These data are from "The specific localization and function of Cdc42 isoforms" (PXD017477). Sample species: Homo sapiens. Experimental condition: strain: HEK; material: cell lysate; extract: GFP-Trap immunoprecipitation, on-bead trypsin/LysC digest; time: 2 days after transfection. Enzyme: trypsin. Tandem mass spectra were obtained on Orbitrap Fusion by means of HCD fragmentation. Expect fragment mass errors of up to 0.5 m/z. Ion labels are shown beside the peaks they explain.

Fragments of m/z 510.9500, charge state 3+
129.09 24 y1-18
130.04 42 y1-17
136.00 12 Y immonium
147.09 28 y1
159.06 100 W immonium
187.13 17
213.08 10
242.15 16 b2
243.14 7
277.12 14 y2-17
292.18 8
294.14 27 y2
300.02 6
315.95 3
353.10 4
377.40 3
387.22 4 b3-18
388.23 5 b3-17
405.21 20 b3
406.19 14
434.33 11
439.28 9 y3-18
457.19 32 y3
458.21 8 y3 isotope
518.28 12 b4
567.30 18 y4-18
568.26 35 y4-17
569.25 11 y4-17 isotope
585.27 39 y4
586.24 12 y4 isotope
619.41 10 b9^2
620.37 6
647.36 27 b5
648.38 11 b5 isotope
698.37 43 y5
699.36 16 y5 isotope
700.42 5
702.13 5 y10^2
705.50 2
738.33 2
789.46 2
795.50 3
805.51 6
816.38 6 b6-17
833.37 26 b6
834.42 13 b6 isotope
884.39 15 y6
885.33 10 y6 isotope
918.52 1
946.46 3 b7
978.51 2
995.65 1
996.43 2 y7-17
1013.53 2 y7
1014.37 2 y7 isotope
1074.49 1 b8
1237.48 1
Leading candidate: KIYLEWLQYFK
Reliability: 99%
PTMs: none; Mass error: -0.0 ppm; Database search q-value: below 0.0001; Taxon: Homo sapiens; Residues whose order the peaks leave open: none